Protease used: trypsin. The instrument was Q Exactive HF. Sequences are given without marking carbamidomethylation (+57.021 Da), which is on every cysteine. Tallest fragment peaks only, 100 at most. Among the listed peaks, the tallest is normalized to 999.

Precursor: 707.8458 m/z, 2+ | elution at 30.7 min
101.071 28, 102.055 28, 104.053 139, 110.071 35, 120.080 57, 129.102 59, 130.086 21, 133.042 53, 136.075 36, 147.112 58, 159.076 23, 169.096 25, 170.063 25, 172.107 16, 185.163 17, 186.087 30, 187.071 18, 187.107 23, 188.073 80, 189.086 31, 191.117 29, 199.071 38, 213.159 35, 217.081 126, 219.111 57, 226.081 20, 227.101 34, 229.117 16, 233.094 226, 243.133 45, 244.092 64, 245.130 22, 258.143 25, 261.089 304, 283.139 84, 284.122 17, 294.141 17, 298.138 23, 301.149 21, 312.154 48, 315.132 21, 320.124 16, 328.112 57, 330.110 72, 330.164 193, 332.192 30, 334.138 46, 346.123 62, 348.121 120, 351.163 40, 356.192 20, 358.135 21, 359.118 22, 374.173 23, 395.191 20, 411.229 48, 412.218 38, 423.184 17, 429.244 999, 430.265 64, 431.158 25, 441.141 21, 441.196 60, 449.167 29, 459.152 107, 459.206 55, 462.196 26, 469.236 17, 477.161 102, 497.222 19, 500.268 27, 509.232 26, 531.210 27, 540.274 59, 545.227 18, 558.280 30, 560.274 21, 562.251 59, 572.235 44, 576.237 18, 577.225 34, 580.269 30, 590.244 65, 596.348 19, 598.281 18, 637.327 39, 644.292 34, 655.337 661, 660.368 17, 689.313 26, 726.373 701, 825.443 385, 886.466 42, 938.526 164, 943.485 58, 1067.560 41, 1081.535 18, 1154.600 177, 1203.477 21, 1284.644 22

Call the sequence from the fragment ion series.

The precursor appears at m/z 707.8458 with charge 2+; its neutral mass is 1413.677 Da.

The y series goes from the C-terminus, and its starting value is water plus a proton (19.018):
y1 147.112: +128.094 = K
y3 332.192: +185.080 = a gap that may be A + N, or G + Q (this step gives no order)
y4 429.244: +97.052 = P
y5 558.280: +129.036 = E
y6 655.337: +97.057 = P
y7 726.373: +71.036 = A
y8 825.443: +99.070 = V
y9 938.526: +113.083 = L/I
y10 1067.560: +129.034 = E
y11 1154.600: +87.040 = S
Interval from the last y ion to the full peptide (MH+): 260.08 = a gap that may be E + M (this step gives no order)

b ions in order from the N-terminus, measured from a proton (1.007):
b2 261.089: +260.082 = a gap that may be E + M (this step gives no order)
b3 348.121: +87.032 = S
b4 477.161: +129.040 = E
b5 590.244: +113.083 = L/I
b6 689.313: +99.069 = V

Reading, N- to C-terminus: [gap 260.082]SELVAPEP[gap 185.080]K (unresolved stretches are given as masses). Any L could be I.

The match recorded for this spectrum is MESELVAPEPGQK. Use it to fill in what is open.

Gap 260.082 -> ME (260.083)
Gap 185.080 -> GQ (185.080)
Calculated mass 1413.681 Da; observed 1413.677 Da.

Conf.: 0.99
What each peak is: 101.07 -> Q immonium; 102.06 -> E immonium; 104.05 -> M immonium; 129.10 -> y1-H2O; 130.09 -> y1-NH3; 147.11 -> y1; 169.10 -> int AP; 185.16 -> int LV-CO; 186.09 -> int GQ; 189.09 -> int ES-CO; 199.07 -> int ES-H2O; 213.16 -> int LV; 217.08 -> int ES; 227.10 -> int PE; 233.09 -> a2; 243.13 -> int EL; 258.14 -> y2-NH3; 261.09 -> b2; 283.14 -> int PGQ; 284.12 -> int EPG; 298.14 -> int APE; 312.15 -> int SEL-H2O; 320.12 -> a3; 328.11 -> int ESE-H2O; 330.11 -> b3-H2O; 330.16 -> int SEL; 332.19 -> y3; 346.12 -> int ESE; 348.12 -> b3; 395.19 -> int APEP; 412.22 -> y4-NH3; 429.24 -> y4; 449.17 -> a4; 459.15 -> b4-H2O; 459.21 -> int ESEL; 477.16 -> b4; 509.23 -> int PEPGQ; 540.27 -> y5-H2O; 558.28 -> y5; 562.25 -> a5; 572.24 -> b5-H2O; 590.24 -> b5; 637.33 -> y6-H2O; 655.34 -> y6; 689.31 -> b6; 726.37 -> y7; 825.44 -> y8; 938.53 -> y9; 1067.56 -> y10; 1154.60 -> y11